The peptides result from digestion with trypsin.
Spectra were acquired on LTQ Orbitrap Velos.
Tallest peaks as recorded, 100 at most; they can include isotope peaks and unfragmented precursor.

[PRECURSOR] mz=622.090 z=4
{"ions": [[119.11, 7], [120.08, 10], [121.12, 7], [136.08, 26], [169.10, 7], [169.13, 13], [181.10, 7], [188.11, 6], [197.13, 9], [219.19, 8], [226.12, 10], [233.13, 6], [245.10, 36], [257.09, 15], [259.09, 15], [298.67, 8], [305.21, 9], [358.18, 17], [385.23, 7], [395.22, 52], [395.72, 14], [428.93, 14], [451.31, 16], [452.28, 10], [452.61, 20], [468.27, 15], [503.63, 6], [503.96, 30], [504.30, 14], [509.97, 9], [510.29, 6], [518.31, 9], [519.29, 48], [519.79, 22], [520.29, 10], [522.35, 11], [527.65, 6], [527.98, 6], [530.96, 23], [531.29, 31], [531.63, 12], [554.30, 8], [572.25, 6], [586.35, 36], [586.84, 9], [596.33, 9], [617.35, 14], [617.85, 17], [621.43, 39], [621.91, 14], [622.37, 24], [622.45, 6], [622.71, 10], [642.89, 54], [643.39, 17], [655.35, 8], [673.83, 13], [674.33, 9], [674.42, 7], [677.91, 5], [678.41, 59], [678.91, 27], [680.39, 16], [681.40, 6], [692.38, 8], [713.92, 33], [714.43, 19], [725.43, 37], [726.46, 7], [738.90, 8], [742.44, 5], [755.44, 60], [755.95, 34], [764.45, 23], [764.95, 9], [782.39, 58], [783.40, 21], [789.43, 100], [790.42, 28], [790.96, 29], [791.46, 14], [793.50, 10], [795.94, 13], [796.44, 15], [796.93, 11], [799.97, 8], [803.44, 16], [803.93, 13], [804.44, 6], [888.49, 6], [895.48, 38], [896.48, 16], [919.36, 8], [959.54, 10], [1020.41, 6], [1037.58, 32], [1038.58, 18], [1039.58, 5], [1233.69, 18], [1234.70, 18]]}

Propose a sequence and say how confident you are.
[iTRAQ8plex]-YQADLPM[Oxidation]LPVPTLAHTLER
Reliability: 99%
Alternatives: none close

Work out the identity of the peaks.
119.11: tag reporter, 121.12: tag reporter, 136.08: imm Y, 358.18: int. LPM[Oxidation], 468.27: b1, 519.29: y9^2, 519.79: y9^2 13C, 520.29: y9^2 13C2, 530.96: y14^3, 531.29: y14^3 13C, 531.63: y14^3 13C2, 554.30: int. PM[Oxidation]LPV, 596.33: b2, 617.35: y11^2, 617.85: y11^2 13C, 655.35: y5, 738.90: y13-NH3^2, 782.39: b4, 783.40: b4 13C, 795.94: y14^2, 796.44: y14^2 13C, 796.93: y14^2 13C2, 895.48: b5, 896.48: b5 13C, 1037.58: y9, 1038.58: y9 13C, 1039.58: y9 13C2, 1233.69: y11, 1234.70: y11 13C

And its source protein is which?
Choline/carnitine acyltransferase domain-containing protein (PTTT1_LOCUS22284, A0A8J9S8V7), residues 68 to 86.

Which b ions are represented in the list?
b1, b2, b4 and b5.